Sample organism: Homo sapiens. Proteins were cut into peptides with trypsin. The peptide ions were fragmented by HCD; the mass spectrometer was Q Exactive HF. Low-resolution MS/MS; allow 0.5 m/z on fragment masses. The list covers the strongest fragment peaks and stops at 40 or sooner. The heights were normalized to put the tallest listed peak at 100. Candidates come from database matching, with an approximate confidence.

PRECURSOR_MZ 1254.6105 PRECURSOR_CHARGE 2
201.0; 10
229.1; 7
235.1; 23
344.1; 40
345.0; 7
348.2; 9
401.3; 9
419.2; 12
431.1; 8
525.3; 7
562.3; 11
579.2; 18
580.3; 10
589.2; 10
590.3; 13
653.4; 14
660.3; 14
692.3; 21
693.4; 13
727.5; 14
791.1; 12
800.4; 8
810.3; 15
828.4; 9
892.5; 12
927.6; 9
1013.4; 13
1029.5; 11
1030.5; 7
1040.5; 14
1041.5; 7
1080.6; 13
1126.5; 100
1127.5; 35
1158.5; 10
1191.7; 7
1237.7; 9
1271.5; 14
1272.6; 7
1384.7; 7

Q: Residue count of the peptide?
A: A total of 23 residues.

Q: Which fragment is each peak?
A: y4 (419.2), y5 +C(cam) (579.2), y6 +L (692.3), y8 +TV (892.5), y9 +H (1029.5), y10 +E (1158.5), y11 +L (1271.5), y12 +I (1384.7), b4 (431.1), b12 (1237.7), y3-H2O (344.1), y4-H2O (401.3), y9 13C (1030.5), y11 13C (1272.6)

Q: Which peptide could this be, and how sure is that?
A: TTPMDSTGVPHILEHTVLC(cam)GSQK (0.99)

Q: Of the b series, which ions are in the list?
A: b4 and b12.

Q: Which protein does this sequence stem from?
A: Presequence protease, mitochondrial (PITRM1, Q5JRX3), residues 94 to 116.